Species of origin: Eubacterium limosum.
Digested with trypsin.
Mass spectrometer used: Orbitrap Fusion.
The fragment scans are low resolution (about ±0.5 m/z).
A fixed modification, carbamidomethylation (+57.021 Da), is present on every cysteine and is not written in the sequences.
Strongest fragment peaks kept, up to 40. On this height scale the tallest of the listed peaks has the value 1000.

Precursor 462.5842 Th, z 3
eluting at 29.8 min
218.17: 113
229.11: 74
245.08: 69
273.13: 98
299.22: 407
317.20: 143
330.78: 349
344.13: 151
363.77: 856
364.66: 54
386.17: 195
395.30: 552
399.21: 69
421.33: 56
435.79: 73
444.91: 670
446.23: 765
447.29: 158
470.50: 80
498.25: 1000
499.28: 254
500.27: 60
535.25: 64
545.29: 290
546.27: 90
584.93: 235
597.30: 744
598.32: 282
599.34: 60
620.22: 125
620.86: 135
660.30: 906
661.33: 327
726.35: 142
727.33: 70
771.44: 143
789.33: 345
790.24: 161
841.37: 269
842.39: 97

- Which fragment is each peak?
    218.17 y_2 +AK
  317.20 y_3 +V
  446.23 y_4 +E
  545.29 y_5 +V
  273.13 y_5^2
  660.30 y_6 +D
  330.78 y_6^2
  789.33 y_7 +E
  395.30 y_7^2
  444.91 y_8^2 +V
  399.21 b_4
  498.25 b_5 +V
  597.30 b_6 +V
  726.35 b_7 +E
  363.77 b_7^2
  841.37 b_8 +D
  421.33 b_8^2
  535.25 b_10^2 +VE
  584.93 b_11^2 +V
  620.22 b_12^2 +A
  386.17 y_7-H2O^2
  435.79 y_8-H2O^2
  299.22 b_6^2 or y_3-H2O
  447.29 y_4+i
  499.28 b_5+i
  546.27 y_5+i
  598.32 b_6+i
  661.33 y_6+i
  727.33 b_7+i
  790.24 y_7+i
  842.39 b_8+i

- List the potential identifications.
  VPMAVVEDVEVAK
ID confidence: 99%

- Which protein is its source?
  Acetyl-CoA decarbonylase/synthase complex subunit gamma (acsC, A0AAC9W2C6), residues 155 to 167; number of other genes with the same peptide: 1.

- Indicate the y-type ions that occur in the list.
  y2, y3, y4, y5, y6, y7 and y8.

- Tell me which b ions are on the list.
  b4, b5, b6, b7, b8, b10, b11 and b12.